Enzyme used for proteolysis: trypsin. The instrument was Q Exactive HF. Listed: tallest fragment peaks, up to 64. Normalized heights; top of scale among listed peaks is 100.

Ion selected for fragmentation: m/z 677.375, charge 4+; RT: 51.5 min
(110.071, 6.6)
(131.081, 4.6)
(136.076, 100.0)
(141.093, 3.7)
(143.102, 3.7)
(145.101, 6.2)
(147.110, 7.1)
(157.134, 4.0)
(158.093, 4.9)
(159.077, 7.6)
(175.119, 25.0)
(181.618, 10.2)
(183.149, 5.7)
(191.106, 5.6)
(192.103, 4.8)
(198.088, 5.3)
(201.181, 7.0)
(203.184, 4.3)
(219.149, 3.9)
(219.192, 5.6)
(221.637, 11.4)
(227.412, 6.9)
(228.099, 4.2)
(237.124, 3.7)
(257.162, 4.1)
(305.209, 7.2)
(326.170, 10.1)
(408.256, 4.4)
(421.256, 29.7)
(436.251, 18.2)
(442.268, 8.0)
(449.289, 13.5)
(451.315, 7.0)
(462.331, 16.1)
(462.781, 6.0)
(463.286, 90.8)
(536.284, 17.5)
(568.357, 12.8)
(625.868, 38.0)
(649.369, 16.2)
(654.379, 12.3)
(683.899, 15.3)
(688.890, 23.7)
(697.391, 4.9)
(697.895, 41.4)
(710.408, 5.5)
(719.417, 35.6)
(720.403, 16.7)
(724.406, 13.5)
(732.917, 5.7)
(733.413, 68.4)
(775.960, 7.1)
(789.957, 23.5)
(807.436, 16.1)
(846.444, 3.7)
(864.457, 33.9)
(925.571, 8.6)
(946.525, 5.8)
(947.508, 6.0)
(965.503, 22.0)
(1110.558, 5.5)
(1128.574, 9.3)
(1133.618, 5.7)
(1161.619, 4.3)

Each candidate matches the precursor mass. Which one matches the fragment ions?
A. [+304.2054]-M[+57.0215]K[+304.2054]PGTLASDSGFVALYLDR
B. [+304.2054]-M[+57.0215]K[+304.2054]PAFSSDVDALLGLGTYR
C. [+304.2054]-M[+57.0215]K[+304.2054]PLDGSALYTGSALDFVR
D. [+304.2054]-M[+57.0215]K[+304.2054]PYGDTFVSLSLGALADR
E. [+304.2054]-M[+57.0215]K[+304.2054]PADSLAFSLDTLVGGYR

C, sequence [+304.2054]-M[+57.0215]K[+304.2054]PLDGSALYTGSALDFVR. Totals of matched b and y ions: 3 for A, 3 for B, 17 for C, 3 for D and 3 for E.

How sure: 85%
Marked peaks:
131.081: internal SA-CO
136.076: imm Y
158.093: y1-NH3
159.077: internal SA
175.119: y1
257.162: y2-NH3
326.170: internal PLD
421.256: y3
463.286: b2²⁺
536.284: y4
568.357: b4²⁺
625.868: b5²⁺
649.369: y5
654.379: b6²⁺
688.890: b7-H2O²⁺
697.895: b7²⁺
720.403: y6
724.406: b8-H2O²⁺
733.413: b8²⁺
789.957: b9²⁺
807.436: y7
846.444: y8-H2O
864.457: y8
925.571: b2
947.508: y9-H2O
965.503: y9
1110.558: y10-H2O
1128.574: y10